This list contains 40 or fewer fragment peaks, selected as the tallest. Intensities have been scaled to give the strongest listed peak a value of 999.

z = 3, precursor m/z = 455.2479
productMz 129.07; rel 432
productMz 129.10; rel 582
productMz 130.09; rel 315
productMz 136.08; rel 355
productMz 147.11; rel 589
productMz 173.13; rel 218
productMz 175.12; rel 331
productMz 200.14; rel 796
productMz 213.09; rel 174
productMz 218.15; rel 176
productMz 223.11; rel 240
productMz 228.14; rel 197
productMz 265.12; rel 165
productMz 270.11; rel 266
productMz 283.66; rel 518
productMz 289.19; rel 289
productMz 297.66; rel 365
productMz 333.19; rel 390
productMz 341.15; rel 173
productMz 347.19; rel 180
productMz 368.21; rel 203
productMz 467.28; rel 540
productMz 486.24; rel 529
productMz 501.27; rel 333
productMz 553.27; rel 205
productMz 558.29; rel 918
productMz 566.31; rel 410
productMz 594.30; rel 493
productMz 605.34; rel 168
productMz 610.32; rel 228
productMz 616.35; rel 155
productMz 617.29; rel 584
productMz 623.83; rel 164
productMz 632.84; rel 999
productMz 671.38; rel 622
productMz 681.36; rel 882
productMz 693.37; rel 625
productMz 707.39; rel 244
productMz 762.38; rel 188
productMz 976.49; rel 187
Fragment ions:
y1: 147.11
y2: 218.15
y3: 289.19
y5: 501.27
y6: 558.29
y7: 671.38
y12++: 632.84
b4: 467.28
b6: 693.37
b6++: 347.19
y1-H2O: 129.10
y1-NH3: 130.09
y2-H2O: 200.14
y12-H2O++: 623.83
int(GPD): 270.11
int(NPE): 341.15
int(PRN): 368.21
int(PRNPE): 594.30
int(PRNPEL): 707.39
Candidate sequences: {"VPRNPELGPDAAK": "confident, 99%"}
Modifications: none; Molecular formula: C59H98N18O19; Theoretical neutral mass: 1362.7256 Da; Mass error: -2.7 ppm; Explained intensity: 55%; Measured neutral mass: 1362.722 Da; Order not shown by the fragments: P2-N4, P5-E6, P9-D10

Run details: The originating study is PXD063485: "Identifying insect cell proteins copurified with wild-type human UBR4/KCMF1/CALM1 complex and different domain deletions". The sample under study is from Trichoplusia ni. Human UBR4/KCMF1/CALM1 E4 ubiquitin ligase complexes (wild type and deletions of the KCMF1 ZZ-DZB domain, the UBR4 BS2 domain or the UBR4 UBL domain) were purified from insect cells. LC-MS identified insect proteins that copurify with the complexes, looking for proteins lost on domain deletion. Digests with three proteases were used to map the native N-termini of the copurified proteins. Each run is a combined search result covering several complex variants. The sample: strain: High Five cells; material: purified recombinant human UBR4/KCMF1/CALM1 complex with copurified insect proteins; extract: HisTrap affinity and size-exclusion purification. The protease used was trypsin. Which instrument and fragmentation? Orbitrap Exploris 480 and HCD.